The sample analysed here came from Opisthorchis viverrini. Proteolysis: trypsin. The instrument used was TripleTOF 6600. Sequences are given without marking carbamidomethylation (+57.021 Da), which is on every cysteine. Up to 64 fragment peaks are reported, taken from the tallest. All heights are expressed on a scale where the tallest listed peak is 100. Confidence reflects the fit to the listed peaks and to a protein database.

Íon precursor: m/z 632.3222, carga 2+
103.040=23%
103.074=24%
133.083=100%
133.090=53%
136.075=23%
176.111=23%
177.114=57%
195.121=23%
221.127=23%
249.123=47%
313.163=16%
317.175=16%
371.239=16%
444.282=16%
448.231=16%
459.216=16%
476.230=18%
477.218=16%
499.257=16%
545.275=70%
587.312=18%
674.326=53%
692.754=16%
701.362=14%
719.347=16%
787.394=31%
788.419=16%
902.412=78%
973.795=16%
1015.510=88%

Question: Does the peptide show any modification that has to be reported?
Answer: No, nothing to report.

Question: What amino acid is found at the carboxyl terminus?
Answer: Residue: arginine (R).

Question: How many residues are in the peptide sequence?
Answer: Residues: 10.

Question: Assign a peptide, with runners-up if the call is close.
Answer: FTLDLEPWSR
Conf.: confident, 99%

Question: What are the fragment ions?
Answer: a2 (221.13); b2 (249.12); y3 (448.23); b4-H2O (459.22); b4 (477.22); y8-H2O^2+ (499.26); y4 (545.28); y5 (674.33); b6-H2O (701.36); b6 (719.35); y6 (787.39); y7 (902.41); y8 (1015.51)

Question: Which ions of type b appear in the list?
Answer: b2, b4 and b6.

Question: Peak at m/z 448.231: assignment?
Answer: m/z 448.231 is y3: the last 3 residues (WSR), charge 1+.